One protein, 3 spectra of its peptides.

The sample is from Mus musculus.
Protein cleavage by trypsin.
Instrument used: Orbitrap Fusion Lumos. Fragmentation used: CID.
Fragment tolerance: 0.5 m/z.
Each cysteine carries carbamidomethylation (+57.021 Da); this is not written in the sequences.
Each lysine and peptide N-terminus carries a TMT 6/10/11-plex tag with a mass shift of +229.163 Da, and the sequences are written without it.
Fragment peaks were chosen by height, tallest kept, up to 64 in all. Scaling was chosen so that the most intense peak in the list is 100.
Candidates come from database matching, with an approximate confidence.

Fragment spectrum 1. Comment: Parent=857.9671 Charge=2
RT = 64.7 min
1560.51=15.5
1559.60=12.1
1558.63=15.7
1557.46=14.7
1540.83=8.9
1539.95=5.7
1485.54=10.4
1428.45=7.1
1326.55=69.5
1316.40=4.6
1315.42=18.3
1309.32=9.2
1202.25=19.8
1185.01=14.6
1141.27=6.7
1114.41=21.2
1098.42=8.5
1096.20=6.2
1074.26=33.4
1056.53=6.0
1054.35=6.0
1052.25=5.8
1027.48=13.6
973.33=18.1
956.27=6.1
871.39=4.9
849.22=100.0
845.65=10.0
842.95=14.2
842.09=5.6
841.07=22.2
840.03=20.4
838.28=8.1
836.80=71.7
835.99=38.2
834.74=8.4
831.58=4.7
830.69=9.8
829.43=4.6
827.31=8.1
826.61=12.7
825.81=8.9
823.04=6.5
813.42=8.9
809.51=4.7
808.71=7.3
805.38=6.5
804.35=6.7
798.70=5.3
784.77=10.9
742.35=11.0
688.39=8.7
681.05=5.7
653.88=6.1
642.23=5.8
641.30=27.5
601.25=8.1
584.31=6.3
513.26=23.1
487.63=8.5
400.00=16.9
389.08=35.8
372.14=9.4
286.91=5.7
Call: GLLQTNGNSPDTLR (prob. 99%)
Labelled peaks:
* 286.91 = b1
* 372.14 = a2
* 389.08 = y3
* 400.00 = b2
* 487.63 = y9(2+)
* 513.26 = b3
* 601.25 = y5
* 641.30 = b4
* 642.23 = b4+i
* 688.39 = y6
* 742.35 = b5
* 838.28 = b6-H2O
* 849.22 = p-H2O(2+)
* 956.27 = y9-NH3
* 973.33 = y9
* 1027.48 = b8
* 1074.26 = y10
* 1114.41 = b9
* 1315.42 = y12
* 1316.40 = y12+i
* 1326.55 = b11

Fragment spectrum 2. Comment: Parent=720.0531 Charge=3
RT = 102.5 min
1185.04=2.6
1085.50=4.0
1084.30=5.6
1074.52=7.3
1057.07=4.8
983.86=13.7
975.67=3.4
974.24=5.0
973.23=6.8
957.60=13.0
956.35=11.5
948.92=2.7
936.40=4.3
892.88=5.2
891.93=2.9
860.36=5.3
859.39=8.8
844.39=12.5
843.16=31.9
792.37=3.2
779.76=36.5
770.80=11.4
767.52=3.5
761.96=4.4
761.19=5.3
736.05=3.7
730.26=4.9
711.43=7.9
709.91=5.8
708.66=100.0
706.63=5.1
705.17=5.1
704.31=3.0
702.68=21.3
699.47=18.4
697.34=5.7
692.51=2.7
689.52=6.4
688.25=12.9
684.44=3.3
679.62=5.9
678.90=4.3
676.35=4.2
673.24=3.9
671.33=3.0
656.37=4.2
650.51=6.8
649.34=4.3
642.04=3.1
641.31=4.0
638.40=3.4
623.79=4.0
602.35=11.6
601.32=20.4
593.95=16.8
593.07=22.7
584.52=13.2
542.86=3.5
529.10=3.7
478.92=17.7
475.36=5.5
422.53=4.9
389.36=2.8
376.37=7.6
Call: VTGWGLLQTNGNSPDTLR (prob. 99%)
Labelled peaks:
* 478.92 = b7(2+) or y9-NH3(2+)
* 584.52 = b9-H2O(2+)
* 601.32 = y5
* 673.24 = b4
* 688.25 = y6
* 730.26 = b5
* 770.80 = b13-H2O(2+) or b13-NH3(2+)
* 779.76 = b13(2+)
* 843.16 = b6
* 859.39 = y8
* 860.36 = y8+i
* 956.35 = b7 or y9-NH3
* 973.23 = y9
* 974.24 = y9+i
* 983.86 = b17-H2O(2+) or b17-NH3(2+)
* 1074.52 = y10

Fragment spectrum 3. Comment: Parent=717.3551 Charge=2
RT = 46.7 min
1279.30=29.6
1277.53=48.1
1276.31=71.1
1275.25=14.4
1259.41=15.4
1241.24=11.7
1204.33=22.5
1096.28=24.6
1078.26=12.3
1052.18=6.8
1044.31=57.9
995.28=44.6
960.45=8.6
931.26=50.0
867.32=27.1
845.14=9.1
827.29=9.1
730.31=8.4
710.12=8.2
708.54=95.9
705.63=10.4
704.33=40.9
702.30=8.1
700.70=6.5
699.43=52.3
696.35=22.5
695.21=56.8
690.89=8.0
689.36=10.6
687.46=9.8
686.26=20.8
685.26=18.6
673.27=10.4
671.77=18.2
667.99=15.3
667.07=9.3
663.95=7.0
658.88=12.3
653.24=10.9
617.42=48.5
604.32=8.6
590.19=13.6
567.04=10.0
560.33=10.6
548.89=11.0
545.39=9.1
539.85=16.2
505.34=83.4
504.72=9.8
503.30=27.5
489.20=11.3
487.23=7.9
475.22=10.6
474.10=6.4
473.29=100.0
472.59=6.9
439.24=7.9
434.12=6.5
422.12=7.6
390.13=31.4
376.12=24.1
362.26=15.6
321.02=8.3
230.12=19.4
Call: CLSNYQTYR (prob. 99%)
Labelled peaks:
* 321.02 = y2-NH3
* 362.26 = a1
* 390.13 = b1
* 422.12 = y3-NH3
* 439.24 = y3
* 475.22 = a2
* 503.30 = b2
* 567.04 = y4
* 590.19 = b3
* 686.26 = b4-H2O
* 687.46 = b4-H2O+i
* 704.33 = b4
* 708.54 = p-H2O(2+)
* 730.31 = y5
* 827.29 = y6-NH3
* 867.32 = b5
* 931.26 = y7
* 995.28 = b6
* 1044.31 = y8
* 1078.26 = b7-H2O
* 1096.28 = b7
* 1259.41 = b8

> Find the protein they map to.
Chymotrypsin-like elastase family member 2A (Cela2a, P05208).

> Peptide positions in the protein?
CLSNYQTYR (76-84), VTGWGLLQTNGNSPDTLR (159-176), GLLQTNGNSPDTLR (163-176).

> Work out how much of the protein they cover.
The coverage comes to 27 of 271 residues, or 10%.